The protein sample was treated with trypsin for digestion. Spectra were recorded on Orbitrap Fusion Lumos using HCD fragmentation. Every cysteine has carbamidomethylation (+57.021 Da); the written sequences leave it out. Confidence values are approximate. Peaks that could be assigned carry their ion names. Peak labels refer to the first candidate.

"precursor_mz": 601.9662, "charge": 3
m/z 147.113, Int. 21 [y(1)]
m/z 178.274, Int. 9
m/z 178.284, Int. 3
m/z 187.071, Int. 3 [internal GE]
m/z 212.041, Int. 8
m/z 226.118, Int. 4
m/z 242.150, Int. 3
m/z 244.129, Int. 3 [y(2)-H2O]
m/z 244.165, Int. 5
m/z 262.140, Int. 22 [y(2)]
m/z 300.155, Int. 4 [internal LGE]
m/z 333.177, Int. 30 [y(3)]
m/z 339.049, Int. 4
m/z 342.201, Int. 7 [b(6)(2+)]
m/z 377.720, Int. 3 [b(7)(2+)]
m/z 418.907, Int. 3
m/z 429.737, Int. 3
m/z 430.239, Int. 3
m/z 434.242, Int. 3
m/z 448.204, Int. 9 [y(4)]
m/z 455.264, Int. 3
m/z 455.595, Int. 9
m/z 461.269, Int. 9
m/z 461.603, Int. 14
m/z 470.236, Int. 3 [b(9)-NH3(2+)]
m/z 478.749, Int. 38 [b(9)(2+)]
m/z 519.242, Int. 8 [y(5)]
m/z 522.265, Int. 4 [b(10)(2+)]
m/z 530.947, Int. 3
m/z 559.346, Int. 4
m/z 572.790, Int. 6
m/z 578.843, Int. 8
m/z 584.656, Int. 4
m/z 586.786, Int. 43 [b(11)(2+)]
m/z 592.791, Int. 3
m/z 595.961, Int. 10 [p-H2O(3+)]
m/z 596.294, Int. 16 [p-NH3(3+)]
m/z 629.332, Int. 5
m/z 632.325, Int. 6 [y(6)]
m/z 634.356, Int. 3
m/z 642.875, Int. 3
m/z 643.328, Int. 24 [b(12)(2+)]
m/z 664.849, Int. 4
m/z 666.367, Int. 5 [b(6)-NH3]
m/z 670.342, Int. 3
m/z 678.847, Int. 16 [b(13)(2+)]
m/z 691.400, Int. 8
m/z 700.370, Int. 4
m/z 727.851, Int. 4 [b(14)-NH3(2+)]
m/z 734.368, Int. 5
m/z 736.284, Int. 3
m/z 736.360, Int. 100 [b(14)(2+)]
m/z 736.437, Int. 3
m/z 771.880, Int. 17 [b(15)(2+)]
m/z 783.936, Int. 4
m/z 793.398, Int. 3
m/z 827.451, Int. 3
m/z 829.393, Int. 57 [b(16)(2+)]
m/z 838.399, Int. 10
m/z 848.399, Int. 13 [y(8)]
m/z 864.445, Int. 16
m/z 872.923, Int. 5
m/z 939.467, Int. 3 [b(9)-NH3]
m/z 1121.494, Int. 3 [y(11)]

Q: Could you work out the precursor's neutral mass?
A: It comes to 1802.877 Da, via (m/z − 1.00728) × 3.

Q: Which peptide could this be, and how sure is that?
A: RARLGEASDSELADADK
Reliability: very strong, 99%